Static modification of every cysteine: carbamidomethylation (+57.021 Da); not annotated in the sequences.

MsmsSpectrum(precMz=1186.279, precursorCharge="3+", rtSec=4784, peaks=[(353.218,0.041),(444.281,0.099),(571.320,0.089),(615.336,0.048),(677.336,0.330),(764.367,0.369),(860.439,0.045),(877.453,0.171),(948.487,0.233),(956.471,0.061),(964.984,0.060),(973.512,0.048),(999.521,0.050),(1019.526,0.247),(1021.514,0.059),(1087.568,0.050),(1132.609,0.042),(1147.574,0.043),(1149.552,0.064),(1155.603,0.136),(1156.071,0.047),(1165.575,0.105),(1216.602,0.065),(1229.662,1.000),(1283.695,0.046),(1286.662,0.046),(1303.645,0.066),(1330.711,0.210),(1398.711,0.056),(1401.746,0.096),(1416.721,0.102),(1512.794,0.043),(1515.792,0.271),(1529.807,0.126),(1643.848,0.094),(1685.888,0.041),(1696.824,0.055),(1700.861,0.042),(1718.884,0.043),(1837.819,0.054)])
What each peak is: 1229.662 y11 | 764.367 y6 | 677.336 y5 | 1515.792 y14 | 1019.526 y9 | 948.487 y8 | 1330.711 y12 | 877.453 y7 | 1529.807 b14 | 1416.721 b13 | 1401.746 y13 | 1643.848 b15 | 1303.645 b12 | 1216.602 b11 | 956.471 b19-17^2 | 964.984 b19^2 | 1021.514 b20^2 | 1398.711 b13-18 | 1087.568 b10 | 615.336 y11^2 | 973.512 b9 | 1156.071 b23-17^2 | 860.439 b8 | 1512.794 b14-17 | 1700.861 b16 | 1132.609 y10 | 353.218 internal PIAA | 1685.888 y16
Sequences that fit: {"INNPAVNHLNESLLNGGNGINATPIAALSPYQNR": "very high, 99%"}
Mods: none
Explained intensity: 83%
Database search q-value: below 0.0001
Source protein: Replication protein A subunit (A0A7M7PZZ0)
Order not fixed by the main ion series: I1-H8, G17-N18, P30-R34

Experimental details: The analysed material came from Nasonia vitripennis. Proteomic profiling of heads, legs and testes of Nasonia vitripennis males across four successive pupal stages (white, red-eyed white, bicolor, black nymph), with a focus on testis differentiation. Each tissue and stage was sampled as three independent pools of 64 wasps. Enzymatic digestion was performed using trypsin. Mass spectrometer used: Q Exactive HF.